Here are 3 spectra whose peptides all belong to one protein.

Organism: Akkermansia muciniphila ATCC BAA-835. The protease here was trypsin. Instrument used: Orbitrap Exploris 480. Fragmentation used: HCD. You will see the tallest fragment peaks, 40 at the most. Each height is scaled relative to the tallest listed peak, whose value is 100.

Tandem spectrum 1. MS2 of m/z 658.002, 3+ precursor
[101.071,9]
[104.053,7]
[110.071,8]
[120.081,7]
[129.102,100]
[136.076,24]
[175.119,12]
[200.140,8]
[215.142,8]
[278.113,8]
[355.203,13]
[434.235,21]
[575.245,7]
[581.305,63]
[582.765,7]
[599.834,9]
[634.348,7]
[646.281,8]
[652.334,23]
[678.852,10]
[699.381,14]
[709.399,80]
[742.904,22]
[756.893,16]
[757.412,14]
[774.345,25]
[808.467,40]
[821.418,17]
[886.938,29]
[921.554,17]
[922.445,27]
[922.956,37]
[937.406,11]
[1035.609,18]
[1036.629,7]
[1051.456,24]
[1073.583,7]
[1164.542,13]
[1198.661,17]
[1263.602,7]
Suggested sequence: KAMEDAQYNLVKFTSAR (almost certain)
Peak identities: Q immonium 101.07, M immonium 104.05, F immonium 120.08, Y immonium 136.08, y1 175.12, b2 200.14, YN internal 278.11, y6²⁺ 355.20, y4 434.24, b5 575.25, y5 581.31, b10²⁺ 582.77, y10²⁺ 599.83, b6 646.28, parent-NH3³⁺ 652.33, y12²⁺ 699.38, y6 709.40, y13²⁺ 756.89, b7 774.35, y7 808.47, y14²⁺ 821.42, y15²⁺ 886.94, y8 921.55, y16²⁺ 922.45, b8 937.41, y9 1035.61, b9 1051.46, b10 1164.54, y10 1198.66, b11 1263.60

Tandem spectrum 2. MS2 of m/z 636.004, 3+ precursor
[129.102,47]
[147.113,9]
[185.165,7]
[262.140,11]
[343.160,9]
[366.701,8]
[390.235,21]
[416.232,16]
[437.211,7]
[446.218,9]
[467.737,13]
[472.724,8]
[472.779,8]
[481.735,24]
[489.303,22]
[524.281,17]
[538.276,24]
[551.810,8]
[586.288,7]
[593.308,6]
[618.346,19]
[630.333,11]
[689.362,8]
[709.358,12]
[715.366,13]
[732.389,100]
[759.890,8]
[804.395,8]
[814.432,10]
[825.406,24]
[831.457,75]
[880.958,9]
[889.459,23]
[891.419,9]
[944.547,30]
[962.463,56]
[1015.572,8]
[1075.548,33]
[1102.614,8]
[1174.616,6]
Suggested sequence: KKMTAEDSALVNEVKDK (almost certain)
Peak identities: b2²⁺ 129.10, y1 147.11, y2 262.14, VNE internal 343.16, y6²⁺ 366.70, y3 390.24, y7²⁺ 416.23, b8-H2O²⁺ 437.21, b8²⁺ 446.22, b9-H2O²⁺ 472.72, y8²⁺ 472.78, b9²⁺ 481.74, y4 489.30, b10²⁺ 538.28, y10²⁺ 551.81, y16³⁺ 593.31, y5 618.35, parent-NH3³⁺ 630.33, b6 689.36, b13²⁺ 709.36, y6-NH3 715.37, y6 732.39, y14²⁺ 759.89, b7 804.40, y7-NH3 814.43, y15²⁺ 825.41, y7 831.46, y16²⁺ 889.46, b8 891.42, y8 944.55, b9 962.46, y9 1015.57, b10 1075.55, y10 1102.61, b11 1174.62

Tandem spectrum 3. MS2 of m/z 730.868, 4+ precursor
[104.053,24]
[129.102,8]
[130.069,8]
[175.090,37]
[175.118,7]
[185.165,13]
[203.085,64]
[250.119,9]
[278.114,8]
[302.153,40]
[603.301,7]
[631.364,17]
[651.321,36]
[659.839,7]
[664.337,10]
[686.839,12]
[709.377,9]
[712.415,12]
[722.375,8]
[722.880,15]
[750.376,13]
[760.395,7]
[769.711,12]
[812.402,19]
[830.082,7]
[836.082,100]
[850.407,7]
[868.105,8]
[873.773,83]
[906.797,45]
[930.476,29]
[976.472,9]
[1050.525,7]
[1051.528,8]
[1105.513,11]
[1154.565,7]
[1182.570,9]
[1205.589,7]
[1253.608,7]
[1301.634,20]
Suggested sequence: MAVIAQTQERYEKAPVETDEQRAEK (almost certain)
Peak identities: M immonium 104.05, y1-H2O 129.10, y2-NH3²⁺ 130.07, a2 175.09, b2 203.09, b3 302.15, y11²⁺ 651.32, y12²⁺ 686.84, y6 760.40, y19³⁺ 769.71, y20³⁺ 812.40, y21³⁺ 836.08, y22³⁺ 873.77, y23³⁺ 906.80, y24³⁺ 930.48, y8 976.47, y9 1105.51, y21²⁺ 1253.61, y11 1301.63

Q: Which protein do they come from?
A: Tetratricopeptide TPR_2 repeat protein (Amuc_0544, B2UP12).

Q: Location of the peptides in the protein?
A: MAVIAQTQERYEKAPVETDEQRAEK (764-788), KAMEDAQYNLVKFTSAR (904-920), KKMTAEDSALVNEVKDK (1030-1046).

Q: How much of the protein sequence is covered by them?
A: 59 of 1077 residues (5%).